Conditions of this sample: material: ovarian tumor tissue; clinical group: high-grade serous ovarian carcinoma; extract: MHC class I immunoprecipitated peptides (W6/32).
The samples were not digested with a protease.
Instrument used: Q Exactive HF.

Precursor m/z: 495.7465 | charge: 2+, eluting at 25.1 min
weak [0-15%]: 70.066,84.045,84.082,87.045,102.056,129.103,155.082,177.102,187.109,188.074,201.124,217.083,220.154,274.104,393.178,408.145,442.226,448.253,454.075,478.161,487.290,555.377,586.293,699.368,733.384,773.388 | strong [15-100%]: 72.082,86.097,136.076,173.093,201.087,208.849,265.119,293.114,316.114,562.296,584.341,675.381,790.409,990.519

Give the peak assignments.
y7+ 790.41; a2+ 173.09; y5+ 562.30; b2+ 201.09; b3+ 316.11; y6+ 675.38; imm. L/I 86.10; imm. V 72.08; y4+ 448.25; imm. E 102.06; y7-NH3+ 773.39; imm. E-H2O 84.05; y2-H2O+ 187.11

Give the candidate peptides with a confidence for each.
AEDLNSRVS
Reliability: 99%

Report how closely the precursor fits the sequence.
Theoretical m/z = 495.7462, thus error = +0.7 ppm.

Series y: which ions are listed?
y4, y5, y6 and y7.

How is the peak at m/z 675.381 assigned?
The annotation at m/z 675.381 is y6+, which stands for the last 6 residues (LNSRVS), charge 1+.